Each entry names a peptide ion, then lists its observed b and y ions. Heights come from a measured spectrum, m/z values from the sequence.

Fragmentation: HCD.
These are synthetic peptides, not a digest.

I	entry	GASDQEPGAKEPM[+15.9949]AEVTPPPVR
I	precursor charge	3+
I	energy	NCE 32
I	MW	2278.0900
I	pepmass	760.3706
peak_mz;RA;Annotation
129.066;8;b2
175.119;8;y1
216.098;8;b3
234.650;3;y4++
283.176;14;y5++
331.125;18;b4
333.700;2;y6++
371.240;6;y3
459.183;7;b5
468.293;19;y4
565.346;100;y5
588.226;15;b6
605.318;11;y11++
657.785;1;b13++
666.393;51;y6
685.279;3;b7
693.304;1;b14++
733.887;6;y13++
757.825;3;b15++
765.462;34;y7
769.406;3;y14++
797.917;4;y15++
813.337;3;b9
846.443;61;y16++
894.504;16;y8
910.964;2;y17++
965.541;17;y9
1070.475;7;b11
1112.577;2;y10
1209.630;32;y11
1338.672;6;y12
//

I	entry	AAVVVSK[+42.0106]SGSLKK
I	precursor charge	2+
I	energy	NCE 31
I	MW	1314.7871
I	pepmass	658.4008
peak_mz;RA;Annotation
143.081;12;b2
147.113;7;y1
242.150;83;b3
275.208;6;y2
341.218;51;b4
388.292;3;y3
438.761;7;y8++
440.287;9;b5
475.324;3;y4
488.295;15;y9++
527.319;3;b6
532.345;9;y5
537.830;31;y10++
587.364;25;y11++
619.377;23;y6
622.882;7;y12++
697.424;1;b7
789.483;18;y7
841.478;1;b9
876.515;97;y8
928.510;2;b10
975.583;100;y9
1074.652;45;y10
1173.720;6;y11
//

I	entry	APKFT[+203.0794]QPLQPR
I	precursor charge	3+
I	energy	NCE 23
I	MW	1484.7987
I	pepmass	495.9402
peak_mz;RA;Annotation
169.097;15;b2
272.172;29;y2
297.192;29;b3
305.687;27;y5++
400.230;20;y3
444.261;28;b4
513.314;8;y4
610.367;100;y5
656.351;2;b10++
707.888;2;y10++
738.426;16;y6
//

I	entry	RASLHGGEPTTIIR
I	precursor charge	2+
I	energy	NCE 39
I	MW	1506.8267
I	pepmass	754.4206
peak_mz;RA;Annotation
175.119;100;y1
288.203;5;y2
315.178;3;b3
340.185;6;b7++
401.287;3;y3
404.707;19;b8++
428.262;3;b4
453.233;9;b9++
502.335;2;y4
503.757;4;b10++
540.793;8;y10++
554.281;4;b11++
565.320;6;b5
679.363;3;b7
700.435;25;y6
808.406;25;b8
886.499;5;y8
943.521;24;y9
1080.580;14;y10
1107.554;4;b11
1193.664;5;y11
1220.638;3;b12
1280.696;4;y12
1333.722;4;b13
1351.733;10;y13
//

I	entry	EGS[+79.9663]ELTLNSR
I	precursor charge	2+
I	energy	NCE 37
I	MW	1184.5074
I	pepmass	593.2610
peak_mz;RA;Annotation
175.119;10;y1
187.071;2;b2
262.151;10;y2
354.070;1;b3
376.194;24;y3
489.278;39;y4
590.326;100;y5
703.410;37;y6
832.452;6;y7
//

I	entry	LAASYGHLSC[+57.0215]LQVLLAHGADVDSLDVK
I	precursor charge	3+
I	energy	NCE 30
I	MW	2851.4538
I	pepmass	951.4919
peak_mz;RA;Annotation
147.113;59;y1
185.128;41;b2
246.181;100;y2
256.166;19;b3
343.198;7;b4
361.208;25;y3
561.324;34;y5
578.286;59;y11++
587.290;5;b11++
613.804;19;y12++
651.319;52;b12++
670.346;10;y13++
676.351;8;y6
700.341;40;b7
700.853;38;b13++
757.395;16;b14++
775.420;27;y7
776.422;21;y15++
813.425;37;b8
890.447;47;y8
900.457;18;b9
961.484;19;y9
1018.505;84;y10
1020.525;37;y19++
1039.528;25;b20++
1060.488;22;b10
1077.067;18;y20++
1145.597;11;y21++
1146.576;21;b22++
1155.564;47;y11
1173.572;25;b11
1226.601;40;y12
1301.631;23;b12
1304.147;22;b25++
1339.685;18;y13
1400.699;10;b13
1452.769;7;y14
1513.783;8;b14
//

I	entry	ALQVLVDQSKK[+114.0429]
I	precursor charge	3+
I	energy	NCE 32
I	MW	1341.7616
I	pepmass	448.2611
peak_mz;RA;Annotation
185.128;58;b2
261.156;32;y1
302.674;1;y4++
313.187;59;b3
360.188;4;y5++
389.251;35;y2
409.722;5;y6++
412.255;20;b4
466.264;4;y7++
476.283;54;y3
515.798;1;y8++
525.340;4;b5
604.341;25;y4
719.368;100;y5
818.437;54;y6
931.521;27;y7
1030.589;3;y8
//

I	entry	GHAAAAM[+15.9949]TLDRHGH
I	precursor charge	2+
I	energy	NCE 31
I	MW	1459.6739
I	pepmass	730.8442
peak_mz;RA;Annotation
156.077;30;y1
195.088;100;b2
213.098;34;y2
266.125;100;b3
337.162;59;b4
408.199;57;b5
479.236;28;b6
506.258;38;y4
621.285;23;y5
624.799;12;b12++
633.804;55;y12++
653.309;32;b13++
734.369;18;y6
835.417;27;y7
982.452;21;y8
1053.489;32;y9
1124.527;23;y10
1195.564;36;y11
1266.601;21;y12
//

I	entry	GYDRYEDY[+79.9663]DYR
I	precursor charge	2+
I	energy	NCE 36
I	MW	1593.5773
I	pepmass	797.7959
peak_mz;RA;Annotation
175.119;16;y1
221.092;4;b2
336.119;3;b3
338.182;100;y2
492.220;8;b4
630.240;5;y8++
655.283;3;b5
696.239;8;y4
784.326;5;b6
811.266;4;y5
899.353;21;b7
940.308;3;y6
1103.372;7;y7
1142.383;3;b8
1257.410;23;b9
//